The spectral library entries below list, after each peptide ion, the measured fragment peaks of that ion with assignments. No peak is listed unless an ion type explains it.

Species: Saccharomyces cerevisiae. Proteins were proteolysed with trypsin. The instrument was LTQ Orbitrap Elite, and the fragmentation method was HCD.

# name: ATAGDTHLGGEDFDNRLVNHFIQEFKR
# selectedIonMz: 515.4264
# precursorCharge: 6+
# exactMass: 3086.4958
m/z,Relative,assignment
967.5369,40,y7
820.4659,100,y6
812.0770,31,y20^3
774.3859,77,y19^3
755.3787,11,y18^3
707.3809,87,y5
693.3536,29,y16^3
690.3622,9,y5-17
655.0140,19,y15^3
579.3234,29,y4
567.6499,24,y13^3
552.8005,18,y8^2
484.2705,22,y7^2
450.2817,17,y3
411.1612,21,internal-GDTH
239.1130,10,internal-TH
225.6423,9,y3^2
175.1178,24,y1
173.0909,38,b2
155.0804,23,b2-18
145.0961,77,a2
129.0649,10,internal-AG
120.0798,64,imm. F
110.0703,66,imm. H
$$$$
P(correct): 99%